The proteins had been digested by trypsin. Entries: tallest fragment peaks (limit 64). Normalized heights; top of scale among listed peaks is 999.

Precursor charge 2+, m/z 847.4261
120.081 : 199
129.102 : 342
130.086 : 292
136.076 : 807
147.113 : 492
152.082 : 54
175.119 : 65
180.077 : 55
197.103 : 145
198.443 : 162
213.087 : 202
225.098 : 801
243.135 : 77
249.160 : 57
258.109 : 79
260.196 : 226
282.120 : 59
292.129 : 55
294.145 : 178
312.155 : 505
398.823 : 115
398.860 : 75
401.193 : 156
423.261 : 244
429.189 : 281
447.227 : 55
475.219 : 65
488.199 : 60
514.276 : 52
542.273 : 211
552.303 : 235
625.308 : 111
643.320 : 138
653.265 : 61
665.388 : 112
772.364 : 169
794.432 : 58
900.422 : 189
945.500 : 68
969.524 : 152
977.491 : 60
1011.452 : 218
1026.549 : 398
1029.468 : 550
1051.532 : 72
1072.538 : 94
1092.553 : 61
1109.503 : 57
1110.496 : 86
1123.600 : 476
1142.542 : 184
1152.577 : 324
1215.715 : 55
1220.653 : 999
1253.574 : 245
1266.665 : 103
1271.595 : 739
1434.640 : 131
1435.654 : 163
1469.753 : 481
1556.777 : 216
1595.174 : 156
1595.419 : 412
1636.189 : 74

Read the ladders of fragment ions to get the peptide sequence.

The precursor m/z of 847.4261 at charge 2+ translates to a neutral mass of 1692.838 Da.

y ions read from the C-terminal end; the starting point is water plus a proton (19.018):
y1 147.113: +128.095 = K
y2 260.196: +113.083 = L/I
y3 423.261: +163.065 = Y
y4 552.303: +129.042 = E
y5 665.388: +113.085 = L/I
y6 794.432: +129.044 = E
y8 1051.532: +257.100 = perhaps A + W, or C(+57.02) + P, or E + Q (order unknown)
y9 1152.577: +101.045 = T
y ion 1469.753: +317.176 = a gap, not read here
y ion 1556.777: +87.024 = S
Last y -> MH+ (whole peptide): 137.07 = H

b ladder, starting at 1.007 for a proton, read from the N-terminus:
b2 225.098: +224.091 = perhaps H + S (order unknown)
b3 282.120: +57.022 = G
b4 429.189: +147.069 = F
b5 542.273: +113.084 = L/I
b6 643.320: +101.047 = T
b7 772.364: +129.044 = E
b8 900.422: +128.058 = Q
b9 1029.468: +129.046 = E
b10 1142.542: +113.074 = L/I
b11 1271.595: +129.053 = E
MH+ minus water minus the last b ion: 404.24 = a gap, not read here

Match = HSGFLTEQEIEYIK, mass (calc.) = 1692.836 Da. The masses do not tell L from I, so that choice is not read from the ladders.

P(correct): 99%
Peak assignments: y_1 at 147.11, y_2 at 260.20, y_3 at 423.26, y_4 at 552.30, y_5 at 665.39, y_6 at 794.43, y_8 at 1051.53, y_9 at 1152.58, y_12 at 1469.75, y_13 at 1556.78, b_2 at 225.10, b_3 at 282.12, b_4 at 429.19, b_5 at 542.27, b_6 at 643.32, b_7 at 772.36, b_8 at 900.42, b_9 at 1029.47, b_10 at 1142.54, b_11 at 1271.60, y_1-H2O at 129.10, y_1-NH3 at 130.09, b_6-H2O at 625.31, b_9-H2O at 1011.45, b_11-H2O at 1253.57, a_2 at 197.10, a_4 at 401.19, a_5 at 514.28, int. EI at 243.14, int. EQ at 258.11, int. SGF at 292.13, int. TEQE at 488.20, Imm-F at 120.08, Imm-Y at 136.08
Likely also present: DPVYPPGPPEGLTVEK (2+, m/z 847.94): b_2 at 213.09, b_3 at 312.16, b_4 at 475.22, y_9 at 969.52, y_10 at 1026.55, y_11 at 1123.60, y_12 at 1220.65